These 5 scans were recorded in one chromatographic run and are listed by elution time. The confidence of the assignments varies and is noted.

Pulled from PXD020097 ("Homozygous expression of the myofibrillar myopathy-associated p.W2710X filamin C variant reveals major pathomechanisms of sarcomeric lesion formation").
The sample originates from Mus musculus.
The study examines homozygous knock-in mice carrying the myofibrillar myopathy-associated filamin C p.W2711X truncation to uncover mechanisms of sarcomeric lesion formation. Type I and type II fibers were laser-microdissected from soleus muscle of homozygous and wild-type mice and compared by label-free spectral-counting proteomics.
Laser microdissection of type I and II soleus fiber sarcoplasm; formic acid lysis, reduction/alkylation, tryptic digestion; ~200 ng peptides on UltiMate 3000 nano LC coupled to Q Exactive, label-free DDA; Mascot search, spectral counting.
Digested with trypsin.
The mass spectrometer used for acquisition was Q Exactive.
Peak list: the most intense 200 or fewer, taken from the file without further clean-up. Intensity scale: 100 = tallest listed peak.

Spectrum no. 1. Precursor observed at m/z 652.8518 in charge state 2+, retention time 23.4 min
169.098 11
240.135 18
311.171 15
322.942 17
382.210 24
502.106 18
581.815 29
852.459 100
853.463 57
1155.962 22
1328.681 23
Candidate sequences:
1. AAPAAAPEPERPK 0.90
Mass error: +0.5 ppm
Share of listed intensity explained: 76%
Source protein: Myosin light chain 3 (Myl3, P09542)
Location: 30-42
Specificity: one end was not made by the enzyme
Explained peaks: [(169.098, "int AP"), (240.135, "b3"), (311.171, "b4"), (382.210, "b5"), (581.815, "y11^2"), (852.459, "y7"), (853.463, "y7+i")]

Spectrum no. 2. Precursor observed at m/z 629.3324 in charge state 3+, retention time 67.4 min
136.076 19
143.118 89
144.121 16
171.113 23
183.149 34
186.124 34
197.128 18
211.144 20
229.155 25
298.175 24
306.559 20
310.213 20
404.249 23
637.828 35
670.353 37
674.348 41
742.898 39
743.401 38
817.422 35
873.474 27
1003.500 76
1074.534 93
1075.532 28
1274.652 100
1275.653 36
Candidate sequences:
1. VAGSSPISIAWFHEK[Formyl]TK 0.85
2. VAGSSPISIAWFHEKT[Formyl]K 0.05
Localization is not certain.
Mass error: +1.0 ppm
Share of listed intensity explained: 78%
Source protein: Titin (Ttn, A2ASS6)
Location: 6711-6727
Explained peaks, assuming the first: [(143.118, "a2"), (144.121, "a2+i"), (171.113, "b2"), (183.149, "int PI-28"), (211.144, "int PI"), (298.175, "int SPI"), (404.249, "y3"), (637.828, "y10^2"), (670.353, "y5"), (742.898, "y12^2"), (743.401, "y12^2+i"), (817.422, "y6"), (1003.500, "y7"), (1074.534, "y8"), (1075.532, "y8+i"), (1274.652, "y10"), (1275.653, "y10+i")]

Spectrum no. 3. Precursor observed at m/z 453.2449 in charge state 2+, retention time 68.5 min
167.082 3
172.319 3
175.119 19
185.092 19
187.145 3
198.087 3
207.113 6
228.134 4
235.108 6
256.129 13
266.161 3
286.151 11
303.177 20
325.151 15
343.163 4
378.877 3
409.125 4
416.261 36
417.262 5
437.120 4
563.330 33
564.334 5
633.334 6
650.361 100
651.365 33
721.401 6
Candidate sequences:
1. [Formyl]-VGASFLQR 0.90
Mass error: -1.6 ppm
Share of listed intensity explained: 94%
Source protein: Aspartate aminotransferase, mitochondrial (Got2, P05202)
Location: 140-147
Explained peaks: [(167.082, "b2-18"), (175.119, "y1"), (185.092, "b2"), (207.113, "int SF-28"), (228.134, "a3"), (235.108, "int SF"), (256.129, "b3"), (286.151, "y2-17"), (303.177, "y2"), (325.151, "b4-18"), (343.163, "b4"), (416.261, "y3"), (417.262, "y3+i"), (563.330, "y4"), (564.334, "y4+i"), (633.334, "y5-17"), (650.361, "y5"), (651.365, "y5+i"), (721.401, "y6")]

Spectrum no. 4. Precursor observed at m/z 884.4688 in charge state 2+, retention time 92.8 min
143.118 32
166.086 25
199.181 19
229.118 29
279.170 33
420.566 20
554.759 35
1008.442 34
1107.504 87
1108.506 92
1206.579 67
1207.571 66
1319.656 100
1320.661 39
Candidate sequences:
1. VEADLAGHGQEVLIGLF 0.90
Mass error: +1.6 ppm
Share of listed intensity explained: 70%
Source protein: Myoglobin (Mb, P04247)
Location: 18-34
Specificity: one end was not made by the enzyme
Explained peaks: [(166.086, "y1"), (229.118, "b2"), (279.170, "y2"), (1107.504, "b11"), (1108.506, "b11+i"), (1206.579, "b12"), (1319.656, "b13"), (1320.661, "b13+i")]

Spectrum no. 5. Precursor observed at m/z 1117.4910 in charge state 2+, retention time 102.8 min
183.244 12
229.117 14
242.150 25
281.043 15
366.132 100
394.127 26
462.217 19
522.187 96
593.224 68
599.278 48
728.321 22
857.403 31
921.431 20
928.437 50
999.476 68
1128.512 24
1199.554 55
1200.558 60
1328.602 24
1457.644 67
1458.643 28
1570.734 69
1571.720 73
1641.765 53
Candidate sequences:
1. C[Trioxidation]ELQAALEEAEASLEHEEGK 0.45
2. C[Trioxidation]EIQAALEEAEASLEHEEGK 0.45
Mass alone cannot separate the I and L versions.
Explained peaks, assuming the first: [(242.150, "int LQ"), (281.043, "b2"), (366.132, "a3"), (394.127, "b3"), (462.217, "y4"), (522.187, "b4"), (593.224, "b5"), (599.278, "y5"), (728.321, "y6"), (928.437, "y8"), (999.476, "y9"), (1128.512, "y10"), (1199.554, "y11"), (1200.558, "y11+i"), (1328.602, "y12"), (1457.644, "y13"), (1458.643, "y13+i"), (1570.734, "y14"), (1641.765, "y15")]